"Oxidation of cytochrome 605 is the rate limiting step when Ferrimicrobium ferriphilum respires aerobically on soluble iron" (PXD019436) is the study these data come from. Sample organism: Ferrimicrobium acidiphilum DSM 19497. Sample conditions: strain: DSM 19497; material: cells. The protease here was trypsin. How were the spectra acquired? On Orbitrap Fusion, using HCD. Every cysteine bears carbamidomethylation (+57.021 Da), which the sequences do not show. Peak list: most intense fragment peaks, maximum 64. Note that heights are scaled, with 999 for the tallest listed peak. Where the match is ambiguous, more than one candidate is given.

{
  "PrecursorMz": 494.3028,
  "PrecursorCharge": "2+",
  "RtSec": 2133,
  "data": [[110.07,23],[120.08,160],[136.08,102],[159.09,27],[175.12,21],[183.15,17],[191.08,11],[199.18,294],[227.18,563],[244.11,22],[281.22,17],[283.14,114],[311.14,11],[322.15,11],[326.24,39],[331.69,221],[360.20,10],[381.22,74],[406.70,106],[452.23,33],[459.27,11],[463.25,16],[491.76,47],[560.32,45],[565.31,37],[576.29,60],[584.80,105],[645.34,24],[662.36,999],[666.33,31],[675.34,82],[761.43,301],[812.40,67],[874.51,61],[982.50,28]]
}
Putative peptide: ILVPINYR - almost certain
Modifications: none
Chemical formula: C47H78N12O11
Theoretical neutral mass: 986.5913 Da
Precursor error: -0.3 ppm
Explained intensity: 73%
Taxon: Ferrimicrobium acidiphilum
Observed mass: 986.591 Da
Assigned peaks: y1 at 175.12, y3 at 452.23, y4 at 565.31, y5 at 662.36, y5^2 at 331.69, y6 at 761.43, y6^2 at 381.22, y7 at 874.51, b2 at 227.18, b3 at 326.24, y5-NH3 at 645.34, a2 at 199.18, imm(Y) at 136.08
Likely interfering peptide: FYWGIHDTVNAR/3 at m/z 493.58, with b2 at 311.14, y3 at 360.20, y4 at 459.27, y5 at 560.32, y6 at 675.34, y7 at 812.40, y9 at 982.50